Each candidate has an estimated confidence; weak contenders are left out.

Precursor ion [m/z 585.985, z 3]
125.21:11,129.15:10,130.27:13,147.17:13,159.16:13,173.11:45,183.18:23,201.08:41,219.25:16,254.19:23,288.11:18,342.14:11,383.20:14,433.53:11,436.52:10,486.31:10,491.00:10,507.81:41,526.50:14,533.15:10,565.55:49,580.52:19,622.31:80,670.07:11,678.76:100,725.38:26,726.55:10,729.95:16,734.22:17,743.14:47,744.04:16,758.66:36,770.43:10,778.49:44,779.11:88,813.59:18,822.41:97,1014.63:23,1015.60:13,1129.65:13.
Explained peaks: [(147.17, "y1"), (159.16, "y3++"), (758.66, "y7"), (1014.63, "y10"), (507.81, "y10++"), (1129.65, "y11"), (565.55, "y11++"), (622.31, "y12++"), (678.76, "y13++"), (743.14, "y14++"), (778.49, "y15++"), (822.41, "y16++"), (201.08, "b2"), (813.59, "b8"), (129.15, "y1-H2O"), (183.18, "b2-H2O"), (254.19, "b3-H2O"), (383.20, "b4-H2O"), (491.00, "b10-H2O++"), (173.11, "a2"), (486.31, "a5"), (1015.60, "y10 M+1")]
Assignment: LSAELLDAANNRGNAVK - 0.99
Theoretical neutral mass: 1754.9275 Da
Intensity explained: 70%
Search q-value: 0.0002
Species: Methylorubrum extorquens

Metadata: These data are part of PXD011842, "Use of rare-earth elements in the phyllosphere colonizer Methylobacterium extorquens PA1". Sample from Methylorubrum extorquens PA1. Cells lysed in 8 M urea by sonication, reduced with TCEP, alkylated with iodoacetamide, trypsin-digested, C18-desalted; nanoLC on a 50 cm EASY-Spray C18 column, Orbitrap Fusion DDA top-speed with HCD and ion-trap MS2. Sample details: strain: PA1; material: bacterial cells. Protease used: trypsin. Spectra were recorded on Orbitrap Fusion using HCD fragmentation. MS2 resolution: low (0.5 m/z tolerance).